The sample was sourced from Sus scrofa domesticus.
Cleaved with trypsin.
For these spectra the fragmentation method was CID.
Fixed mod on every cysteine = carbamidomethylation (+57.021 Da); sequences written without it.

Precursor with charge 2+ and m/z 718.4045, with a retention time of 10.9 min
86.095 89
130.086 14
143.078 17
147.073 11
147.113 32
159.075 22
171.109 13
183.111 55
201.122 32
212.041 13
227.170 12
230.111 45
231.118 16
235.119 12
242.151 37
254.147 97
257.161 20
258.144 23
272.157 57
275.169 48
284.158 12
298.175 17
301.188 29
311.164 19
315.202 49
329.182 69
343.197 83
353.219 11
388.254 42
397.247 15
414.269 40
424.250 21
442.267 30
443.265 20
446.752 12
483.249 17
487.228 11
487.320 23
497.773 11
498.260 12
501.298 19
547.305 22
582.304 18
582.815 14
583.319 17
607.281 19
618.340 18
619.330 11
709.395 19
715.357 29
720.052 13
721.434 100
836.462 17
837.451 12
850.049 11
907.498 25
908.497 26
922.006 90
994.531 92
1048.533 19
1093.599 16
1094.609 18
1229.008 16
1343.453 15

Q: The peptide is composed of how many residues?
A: It contains 14 residues.

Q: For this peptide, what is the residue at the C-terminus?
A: K, that is, lysine.

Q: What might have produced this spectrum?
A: {"LSAAVSADPHVIQK": "confident, 99%"}

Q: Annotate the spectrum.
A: 147.113 y1, 275.169 y2, 388.254 y3, 487.320 y4, 721.434 y6, 836.462 y7, 907.498 y8, 994.531 y9, 497.773 y9^2+, 1093.599 y10, 547.305 y10^2+, 582.815 y11^2+, 618.340 y12^2+, 201.122 b2, 272.157 b3, 343.197 b4, 442.267 b5, 715.357 b8, 1048.533 b11, 130.086 y1-17, 257.161 y2-18, 258.144 y2-17, 183.111 b2-18, 254.147 b3-18, 424.250 b5-18, 315.202 a4, 414.269 a5, 709.395 precursor-18^2+, 159.075 SA internal, 230.111 SAA internal, 235.119 PH internal, 242.151 IQ internal, 329.182 SAAV internal, 86.095 immonium L/I, 583.319 y11^2+ isotope, 908.497 y8 isotope, 1094.609 y10 isotope

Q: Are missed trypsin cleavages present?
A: Missed sites: 0.

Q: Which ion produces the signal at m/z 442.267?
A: The ion at m/z 442.267 is b5, corresponding to the first 5 residues (LSAAV), charge 1+.